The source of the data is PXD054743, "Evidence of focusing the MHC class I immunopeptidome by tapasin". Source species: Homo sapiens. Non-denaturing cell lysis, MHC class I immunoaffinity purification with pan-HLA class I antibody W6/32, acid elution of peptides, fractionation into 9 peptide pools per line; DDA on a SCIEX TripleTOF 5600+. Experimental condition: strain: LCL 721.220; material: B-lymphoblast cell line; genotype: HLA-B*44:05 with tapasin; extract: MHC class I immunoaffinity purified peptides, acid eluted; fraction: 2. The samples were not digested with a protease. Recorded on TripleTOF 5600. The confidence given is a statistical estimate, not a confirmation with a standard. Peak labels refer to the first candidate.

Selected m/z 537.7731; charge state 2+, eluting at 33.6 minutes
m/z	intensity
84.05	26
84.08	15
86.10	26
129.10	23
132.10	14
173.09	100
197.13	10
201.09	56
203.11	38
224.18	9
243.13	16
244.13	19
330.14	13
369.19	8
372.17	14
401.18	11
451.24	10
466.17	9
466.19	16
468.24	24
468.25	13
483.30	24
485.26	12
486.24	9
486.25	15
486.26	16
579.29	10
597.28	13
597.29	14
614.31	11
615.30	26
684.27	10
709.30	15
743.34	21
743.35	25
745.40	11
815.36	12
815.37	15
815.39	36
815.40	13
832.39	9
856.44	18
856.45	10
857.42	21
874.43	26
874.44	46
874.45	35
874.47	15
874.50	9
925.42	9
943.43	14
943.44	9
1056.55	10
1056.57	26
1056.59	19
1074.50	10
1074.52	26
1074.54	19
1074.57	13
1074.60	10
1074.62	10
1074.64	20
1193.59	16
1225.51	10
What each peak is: 86.10 Imm-L/I; 132.10 y1; 173.09 a2; 201.09 b2; 243.13 y2-NH3; 330.14 b3; 372.17 y3-NH3; 485.26 y4-NH3; 486.25 internal-EDKL; 745.40 y6; 815.37 b7; 856.44 y7-H2O; 857.42 y7-NH3; 874.45 y7; 925.42 b8-H2O; 943.44 b8; 1074.52 precursor
Candidate sequences:
1. AEEDKLEQI, 0.95
Mods: none; Precursor error: +7.0 ppm; Bonds covered: 4 of 8; Protein: Prolyl 4-hydroxylase subunit alpha-1 (P4HA1, P13674); Precursor neutral mass: 1073.532 Da